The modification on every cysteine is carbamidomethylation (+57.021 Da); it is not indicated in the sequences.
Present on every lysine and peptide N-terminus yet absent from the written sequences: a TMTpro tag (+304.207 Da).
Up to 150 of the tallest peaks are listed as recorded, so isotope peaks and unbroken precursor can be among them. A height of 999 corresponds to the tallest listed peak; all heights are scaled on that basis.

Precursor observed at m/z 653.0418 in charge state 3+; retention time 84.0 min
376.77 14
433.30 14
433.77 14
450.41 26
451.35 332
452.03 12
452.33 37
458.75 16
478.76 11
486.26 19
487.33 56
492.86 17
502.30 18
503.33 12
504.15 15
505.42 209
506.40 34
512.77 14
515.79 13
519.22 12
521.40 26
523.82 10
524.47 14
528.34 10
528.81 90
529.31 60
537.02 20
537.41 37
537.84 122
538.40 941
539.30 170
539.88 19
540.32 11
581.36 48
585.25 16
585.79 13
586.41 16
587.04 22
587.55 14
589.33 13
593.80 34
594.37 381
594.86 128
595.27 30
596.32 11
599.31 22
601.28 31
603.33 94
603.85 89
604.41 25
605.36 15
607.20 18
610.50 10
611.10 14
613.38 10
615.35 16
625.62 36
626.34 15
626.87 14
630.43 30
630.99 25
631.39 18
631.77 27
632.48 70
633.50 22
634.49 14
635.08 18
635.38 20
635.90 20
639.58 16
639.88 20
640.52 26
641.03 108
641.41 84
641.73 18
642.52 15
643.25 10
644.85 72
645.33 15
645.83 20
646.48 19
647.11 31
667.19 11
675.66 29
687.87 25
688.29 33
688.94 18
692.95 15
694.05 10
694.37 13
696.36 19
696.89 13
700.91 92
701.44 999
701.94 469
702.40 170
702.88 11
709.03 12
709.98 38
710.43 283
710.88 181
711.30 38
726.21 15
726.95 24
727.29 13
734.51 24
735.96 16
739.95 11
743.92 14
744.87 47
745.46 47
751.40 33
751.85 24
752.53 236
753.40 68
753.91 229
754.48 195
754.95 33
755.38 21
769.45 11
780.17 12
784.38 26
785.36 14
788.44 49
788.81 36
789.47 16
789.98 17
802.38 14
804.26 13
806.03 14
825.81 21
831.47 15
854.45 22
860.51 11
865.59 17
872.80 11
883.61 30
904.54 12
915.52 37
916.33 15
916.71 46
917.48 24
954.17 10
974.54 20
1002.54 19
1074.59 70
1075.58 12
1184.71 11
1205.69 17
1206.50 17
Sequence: TVPWQGTMTLSK
Certainty: 99%
Chemical formula: C76[13C]14H147N17[15N]4O24S
Mass error: +1.8 ppm
Explained intensity: 52%
Cleavages seen: 6 of 11
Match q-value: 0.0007
Residues the ladder does not order: T1-V2, P3-W4, Q5-T7, T9-L10
Peak annotations:
m/z 451.35: y1+
m/z 505.42: b2+
m/z 506.40: b2+ isotope
m/z 528.81: b7-H2O++
m/z 537.84: b7++
m/z 538.40: y2+
m/z 539.30: y2+ isotope
m/z 594.37: b8-H2O++
m/z 603.33: b8++
m/z 701.44: b10-H2O++
m/z 710.43: b10++
m/z 726.95: y10++
m/z 734.51: y4-H2O+
m/z 752.53: y4+
m/z 753.40: y4+ isotope
m/z 753.91: b11++
m/z 788.44: b4+
m/z 883.61: y5+
m/z 1074.59: b7+
m/z 1075.58: b7+ isotope

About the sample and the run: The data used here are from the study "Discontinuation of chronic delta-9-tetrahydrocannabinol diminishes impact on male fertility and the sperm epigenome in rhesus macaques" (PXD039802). The sample was taken from Macaca mulatta. Sample details: run type: fraction series; material: seminal fluid; mixed conditions: pre-THC, moderate THC, heavy THC and post-discontinuation samples plus pooled reference. Proteolysis was carried out with trypsin. Run on Orbitrap Fusion. Low-resolution MS/MS; allow 0.5 m/z on fragment masses.